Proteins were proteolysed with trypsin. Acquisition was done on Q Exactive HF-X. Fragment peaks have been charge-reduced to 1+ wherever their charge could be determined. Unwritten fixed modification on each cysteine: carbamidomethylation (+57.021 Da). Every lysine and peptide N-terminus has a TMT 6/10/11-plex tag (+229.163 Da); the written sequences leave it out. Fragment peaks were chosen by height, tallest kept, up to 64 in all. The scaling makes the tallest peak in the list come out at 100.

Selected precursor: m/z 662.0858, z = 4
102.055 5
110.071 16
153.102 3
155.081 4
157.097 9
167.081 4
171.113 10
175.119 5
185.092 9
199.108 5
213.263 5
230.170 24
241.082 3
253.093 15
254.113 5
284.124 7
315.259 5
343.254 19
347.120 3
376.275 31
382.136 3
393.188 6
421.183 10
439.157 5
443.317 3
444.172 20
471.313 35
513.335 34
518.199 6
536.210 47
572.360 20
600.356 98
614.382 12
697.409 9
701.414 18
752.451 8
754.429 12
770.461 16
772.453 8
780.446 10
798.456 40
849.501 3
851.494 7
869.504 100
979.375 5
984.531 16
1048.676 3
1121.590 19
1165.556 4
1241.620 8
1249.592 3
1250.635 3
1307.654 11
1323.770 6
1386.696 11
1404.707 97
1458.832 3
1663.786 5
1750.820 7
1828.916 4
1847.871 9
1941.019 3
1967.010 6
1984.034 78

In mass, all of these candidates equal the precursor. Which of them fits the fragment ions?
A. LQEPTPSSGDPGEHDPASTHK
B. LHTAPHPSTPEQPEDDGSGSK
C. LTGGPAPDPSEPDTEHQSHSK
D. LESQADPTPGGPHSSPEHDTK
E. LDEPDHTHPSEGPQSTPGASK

A; LQEPTPSSGDPGEHDPASTHK.

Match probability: 99%
Explained peaks: {"y(1)": 376.275, "y(2)": 513.335, "y(3)": 614.382, "y(4)": 701.414, "y(5)": 772.453, "y(6)": 869.504, "y(7)": 984.531, "y(8)": 1121.590, "y(9)": 1250.635, "y(10)": 1307.654, "y(11)": 1404.707, "y(14)": 1663.786, "y(15)": 1750.820, "y(16)": 1847.871, "b(1)": 343.254, "b(2)": 471.313, "b(3)": 600.356, "b(4)": 697.409, "b(5)": 798.456, "b(10)": 1241.620, "y(6)-H2O": 851.494, "y(11)-H2O": 1386.696, "b(5)-H2O": 780.446, "a(1)": 315.259, "a(2)": 443.317, "a(3)": 572.360, "a(5)": 770.461, "int PG": 155.081, "int PS-CO": 157.097, "int PS-H2O": 167.081, "int PT-CO": 171.113, "int PS": 185.092, "int PT": 199.108, "int HD": 253.093, "int PGE": 284.124, "int SSGD": 347.120, "int EHD": 382.136, "int PGEH": 421.183, "int GEHD": 439.157, "int PSSGD": 444.172, "int PGEHD": 536.210, "immonium E": 102.055, "immonium H": 110.071, "intact tag": 230.170}